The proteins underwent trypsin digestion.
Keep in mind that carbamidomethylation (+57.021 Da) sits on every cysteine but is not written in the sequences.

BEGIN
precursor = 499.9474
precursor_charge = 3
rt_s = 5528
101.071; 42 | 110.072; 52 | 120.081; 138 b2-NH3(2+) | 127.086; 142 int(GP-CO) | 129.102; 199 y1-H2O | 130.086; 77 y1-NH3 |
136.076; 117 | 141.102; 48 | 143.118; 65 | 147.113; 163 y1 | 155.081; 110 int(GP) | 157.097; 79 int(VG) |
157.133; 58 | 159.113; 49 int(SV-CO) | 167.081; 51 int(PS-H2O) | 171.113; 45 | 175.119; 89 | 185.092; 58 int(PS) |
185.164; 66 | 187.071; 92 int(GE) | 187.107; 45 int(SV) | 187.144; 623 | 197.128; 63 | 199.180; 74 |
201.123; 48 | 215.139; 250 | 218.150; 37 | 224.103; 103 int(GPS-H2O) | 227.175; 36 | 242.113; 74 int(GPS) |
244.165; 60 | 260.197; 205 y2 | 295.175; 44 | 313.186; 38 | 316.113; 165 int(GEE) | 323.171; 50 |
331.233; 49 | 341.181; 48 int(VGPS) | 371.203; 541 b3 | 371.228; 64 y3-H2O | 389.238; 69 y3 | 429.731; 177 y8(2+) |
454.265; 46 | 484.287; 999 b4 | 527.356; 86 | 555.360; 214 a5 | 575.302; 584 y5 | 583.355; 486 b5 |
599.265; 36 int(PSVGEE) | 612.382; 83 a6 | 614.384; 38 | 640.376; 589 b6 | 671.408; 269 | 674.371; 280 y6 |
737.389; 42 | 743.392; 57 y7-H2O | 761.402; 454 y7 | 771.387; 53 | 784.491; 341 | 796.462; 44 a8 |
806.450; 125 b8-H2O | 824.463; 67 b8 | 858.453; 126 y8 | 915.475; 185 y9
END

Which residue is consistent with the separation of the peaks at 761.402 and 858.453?
Here the gap is 97.051, a match for proline (P) with its residue mass of 97.053.

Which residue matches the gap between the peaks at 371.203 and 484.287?
The gap equals 113.084 and corresponds to leucine or isoleucine (L/I), which has a residue mass of 113.084.

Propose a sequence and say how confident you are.
  RVDLVGPSVGEELK	99%

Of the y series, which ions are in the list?
y1, y2, y3, y5, y6, y7, y8 and y9.

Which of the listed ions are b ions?
b3, b4, b5, b6 and b8.

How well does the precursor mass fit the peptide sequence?
The theoretical m/z is 499.9472, which gives an error of +0.3 ppm.

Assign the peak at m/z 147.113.
The signal at m/z 147.113 corresponds to y1, namely the last residue (K), charge 1+.